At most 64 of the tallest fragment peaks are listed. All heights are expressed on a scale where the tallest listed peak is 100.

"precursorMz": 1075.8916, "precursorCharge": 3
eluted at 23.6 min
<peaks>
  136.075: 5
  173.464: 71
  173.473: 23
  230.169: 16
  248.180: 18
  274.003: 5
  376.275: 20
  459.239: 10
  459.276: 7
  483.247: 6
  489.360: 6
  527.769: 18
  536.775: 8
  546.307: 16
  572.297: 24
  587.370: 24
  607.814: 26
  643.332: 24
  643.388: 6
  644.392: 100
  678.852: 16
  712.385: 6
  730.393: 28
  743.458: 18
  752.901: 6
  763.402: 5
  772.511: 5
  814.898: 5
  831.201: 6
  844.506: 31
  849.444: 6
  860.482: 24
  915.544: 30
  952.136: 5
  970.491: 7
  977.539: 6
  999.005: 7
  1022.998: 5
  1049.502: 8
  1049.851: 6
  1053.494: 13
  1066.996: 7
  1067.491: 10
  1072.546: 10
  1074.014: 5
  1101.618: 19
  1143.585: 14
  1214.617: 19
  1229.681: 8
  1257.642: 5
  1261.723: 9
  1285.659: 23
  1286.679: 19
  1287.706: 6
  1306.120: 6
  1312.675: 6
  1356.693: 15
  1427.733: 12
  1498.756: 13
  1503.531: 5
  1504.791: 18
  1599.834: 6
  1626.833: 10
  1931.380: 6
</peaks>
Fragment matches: 376.275 [y1 +K[TMT6plex]], 587.370 [y4 +PGG], 644.392 [y5 +G], 743.458 [y6 +V], 844.506 [y7 +T], 915.544 [y8 +A], 1101.618 [y9 +W], 1229.681 [y11 +GA], 1599.834 [y15], 459.276 [b3 +[TMT6plex]-GTA], 546.307 [b4 +S], 730.393 [b6 +PS], 1072.546 [b10], 1143.585 [b11 +A], 1214.617 [b12 +A], 1285.659 [b13 +A], 1356.693 [b14 +A], 1427.733 [b15 +A], 1498.756 [b16 +A], 1626.833 [b17 +Q], 712.385 [b6-H2O], 230.169 [intact tag]
Leading candidate: [TMT6plex]-GTASPSPSSAAAAAAAQANQGGAWATVGPGGK[TMT6plex]
Certainty: 0.99
Also possible: none found
Mods: a TMT 6/10/11-plex tag on the N-terminus and a TMT 6/10/11-plex tag on K32 | Monoisotopic mass: 3224.6580 Da | Error: -1.6 ppm | Intensity explained: 48% | Backbone bonds with an ion: 19 of 31 | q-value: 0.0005 | Source protein: GYF domain-containing protein (CTHT_0064880, G0SG34) | Species: Chaetomium thermophilum

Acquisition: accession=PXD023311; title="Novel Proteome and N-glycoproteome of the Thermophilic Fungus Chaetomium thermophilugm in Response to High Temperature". Source organism: Thermochaetoides thermophila. Recorded for this sample: strain: CGMCC 3.17990; material: mycelium; medium: CCM medium; time: 3 days growth; temperature: 30, 50 and 55 °C mixed in one TMT set; fraction: 16. Protein digestion was performed with trypsin. Fragmentation: HCD; instrument: Q Exactive Plus.